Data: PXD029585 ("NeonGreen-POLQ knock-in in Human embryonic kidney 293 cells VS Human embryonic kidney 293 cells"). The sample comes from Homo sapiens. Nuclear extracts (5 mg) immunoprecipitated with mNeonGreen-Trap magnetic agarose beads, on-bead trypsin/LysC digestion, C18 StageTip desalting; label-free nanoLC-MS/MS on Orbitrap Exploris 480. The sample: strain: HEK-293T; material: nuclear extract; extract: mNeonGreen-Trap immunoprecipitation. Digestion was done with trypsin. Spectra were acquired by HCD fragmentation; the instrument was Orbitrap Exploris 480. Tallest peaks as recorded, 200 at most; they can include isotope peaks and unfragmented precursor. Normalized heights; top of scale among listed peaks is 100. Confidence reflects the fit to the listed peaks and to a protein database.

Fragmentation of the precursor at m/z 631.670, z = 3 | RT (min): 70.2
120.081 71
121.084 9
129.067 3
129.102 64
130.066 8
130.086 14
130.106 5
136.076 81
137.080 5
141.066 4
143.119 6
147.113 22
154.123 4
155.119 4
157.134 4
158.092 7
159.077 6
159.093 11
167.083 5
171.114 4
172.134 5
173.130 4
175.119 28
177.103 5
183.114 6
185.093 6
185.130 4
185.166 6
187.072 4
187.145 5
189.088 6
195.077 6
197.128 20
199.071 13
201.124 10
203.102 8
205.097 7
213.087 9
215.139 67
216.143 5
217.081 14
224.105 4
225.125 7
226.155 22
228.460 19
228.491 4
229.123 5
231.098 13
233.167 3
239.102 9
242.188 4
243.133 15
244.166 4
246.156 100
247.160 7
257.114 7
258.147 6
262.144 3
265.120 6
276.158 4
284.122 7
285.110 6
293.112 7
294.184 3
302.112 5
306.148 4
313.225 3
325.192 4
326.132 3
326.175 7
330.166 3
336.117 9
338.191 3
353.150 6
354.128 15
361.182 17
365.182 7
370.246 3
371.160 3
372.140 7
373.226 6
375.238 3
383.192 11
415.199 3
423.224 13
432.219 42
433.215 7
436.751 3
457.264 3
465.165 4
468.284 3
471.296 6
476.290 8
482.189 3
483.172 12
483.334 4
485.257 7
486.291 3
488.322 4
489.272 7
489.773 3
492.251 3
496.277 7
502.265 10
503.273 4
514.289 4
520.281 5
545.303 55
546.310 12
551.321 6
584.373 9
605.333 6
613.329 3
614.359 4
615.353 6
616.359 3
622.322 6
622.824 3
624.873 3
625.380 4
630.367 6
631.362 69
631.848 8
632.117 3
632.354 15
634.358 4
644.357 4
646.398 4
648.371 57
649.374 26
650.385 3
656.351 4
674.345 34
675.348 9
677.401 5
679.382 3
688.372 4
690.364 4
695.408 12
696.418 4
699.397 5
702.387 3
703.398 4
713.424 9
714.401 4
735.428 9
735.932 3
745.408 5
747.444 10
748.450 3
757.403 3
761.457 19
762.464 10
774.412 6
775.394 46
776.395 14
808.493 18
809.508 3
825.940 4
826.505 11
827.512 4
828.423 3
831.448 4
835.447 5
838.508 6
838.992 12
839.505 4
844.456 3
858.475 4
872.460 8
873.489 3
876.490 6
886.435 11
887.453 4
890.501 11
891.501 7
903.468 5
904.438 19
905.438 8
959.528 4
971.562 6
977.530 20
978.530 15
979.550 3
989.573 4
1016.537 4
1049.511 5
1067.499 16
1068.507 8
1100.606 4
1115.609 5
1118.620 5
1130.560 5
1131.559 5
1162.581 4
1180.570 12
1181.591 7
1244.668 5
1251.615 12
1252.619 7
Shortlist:
1. ELTGLKALYETELADAR, 99%
Modifications: none
Monoisotopic mass: 1891.9891 Da
Backbone bonds with an ion: 13 of 16
Protein match: Lamin-B1 (LMNB1, P20700)
Organism: Homo sapiens
Precursor neutral mass: 1891.988 Da
Order not shown by the fragments: E1-L2, T3-L5
Explained peaks: 136.08 is imm Y, 137.08 is imm Y M+1, 141.07 is internal TG-H2O, 143.12 is internal GL-CO, 157.13 is internal AL-CO, 158.09 is y1-NH3, 159.08 is internal TG, 171.11 is internal GL, 175.12 is y1, 185.13 is internal AL, 187.07 is internal AD, 203.10 is internal ET-CO, 213.09 is internal ET-H2O, 215.14 is a2, 216.14 is a2 M+1, 225.13 is b2-H2O, 231.10 is internal ET, 242.19 is internal LK, 243.13 is b2, 246.16 is y2, 247.16 is y2 M+1, 265.12 is internal YE-CO, 293.11 is internal YE, 313.23 is internal LKA, 326.18 is b3-H2O, 361.18 is y3, 370.25 is internal GLKA, 383.19 is b4-H2O, 415.20 is y4-NH3, 432.22 is y4, 476.29 is internal KALY, 486.29 is a5, 496.28 is b5-H2O, 514.29 is b5, 545.30 is y5, 546.31 is y5 M+1, 674.35 is y6, 675.35 is y6 M+1, 690.36 is y12²⁺, 695.41 is b7-H2O, 696.42 is b7-H2O M+1, 713.42 is b7, 775.39 is y7, 776.40 is y7 M+1, 808.49 is b8-H2O, 825.94 is y15²⁺, 826.51 is b8, 827.51 is b8 M+1, 886.44 is y8-H2O, 904.44 is y8, 905.44 is y8 M+1, 971.56 is b9-H2O, 989.57 is b9, 1067.50 is y9, 1068.51 is y9 M+1, 1100.61 is b10-H2O, 1118.62 is b10, 1162.58 is y10-H2O, 1180.57 is y10, 1251.62 is y11, 1252.62 is y11 M+1